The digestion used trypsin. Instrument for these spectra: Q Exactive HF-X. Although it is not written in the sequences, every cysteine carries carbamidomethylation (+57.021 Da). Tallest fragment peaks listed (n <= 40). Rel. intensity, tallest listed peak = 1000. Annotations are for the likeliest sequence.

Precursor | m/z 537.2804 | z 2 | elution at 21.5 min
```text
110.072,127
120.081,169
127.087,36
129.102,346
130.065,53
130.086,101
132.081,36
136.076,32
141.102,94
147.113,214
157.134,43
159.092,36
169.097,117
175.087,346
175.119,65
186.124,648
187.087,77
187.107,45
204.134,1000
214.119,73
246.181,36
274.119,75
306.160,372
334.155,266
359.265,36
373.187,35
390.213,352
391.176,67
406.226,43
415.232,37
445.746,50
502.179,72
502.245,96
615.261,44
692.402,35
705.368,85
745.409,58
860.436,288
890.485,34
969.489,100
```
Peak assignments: 147.113 = y1 +K, 246.181 = y2 +V, 359.265 = y3 +L, 745.409 = y6 +QEE, 860.436 = y7 +D, 214.119 = b2 +NV, 129.102 = y1-H2O, 130.086 = y1-NH3, 186.124 = a2, 502.179 = int(DQEE)
Best hit: NVDQEELVK
Match confidence: 99%
PTMs: none
Formula: C45H76N12O18
Intensity explained: 32%
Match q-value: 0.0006
Neutral mass: 1072.546 Da
Stretches of unproven order: N1-V2, Q4-E6